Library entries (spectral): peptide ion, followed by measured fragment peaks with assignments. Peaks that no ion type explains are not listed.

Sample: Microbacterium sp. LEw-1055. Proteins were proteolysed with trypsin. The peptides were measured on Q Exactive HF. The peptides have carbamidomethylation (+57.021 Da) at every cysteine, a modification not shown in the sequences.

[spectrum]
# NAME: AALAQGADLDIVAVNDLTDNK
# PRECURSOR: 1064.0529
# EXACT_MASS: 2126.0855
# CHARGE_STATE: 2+
m/z (Th)  RelativeIntensity  assignment
147.113  4  y1
157.134  13  int AL-CO
185.129  20  int AL
200.104  26  int AQ
214.120  4  int VN
229.118  5  int DL
256.166  100  b3
257.125  20  int AQG
261.156  32  y2
299.207  16  a4
313.186  19  int LAQ
327.203  40  b4
329.144  5  int VND
343.161  11  int NDL
344.147  5  int DLD
372.150  12  int QGAD
376.183  14  y3
384.225  16  int ALAQ
399.225  5  int DIVA
400.184  4  int AVND
427.265  4  a5
455.263  15  b5
477.232  32  y4
495.257  4  b6-NH3
512.283  4  b6
590.321  25  y5
698.346  10  b8
705.344  16  y6
802.359  5  y7-NH3
819.388  40  y7
918.452  24  y8
926.452  9  b10
989.493  58  y9
1088.564  38  y10
1201.645  15  y11
1316.677  26  y12
1429.761  10  y13
1544.763  14  y14
1615.804  4  y15
1672.858  18  y16
Confidence: 99%

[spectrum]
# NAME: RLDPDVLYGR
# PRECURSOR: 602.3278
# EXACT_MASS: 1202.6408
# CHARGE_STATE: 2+
m/z (Th)  RelativeIntensity  assignment
86.097  19  Imm-L/I
112.087  22  Imm-R-NH3
136.075  27  Imm-Y
157.109  6  y1-H2O
158.092  17  y1-NH3
175.119  29  y1
215.114  13  y2-NH3
270.193  5  b2
312.155  4  int PDV
368.191  19  b3-NH3
378.174  5  y3-NH3
385.219  100  b3
597.302  19  b5
607.355  35  y5
696.366  6  b6
819.431  60  y7
Confidence: 99%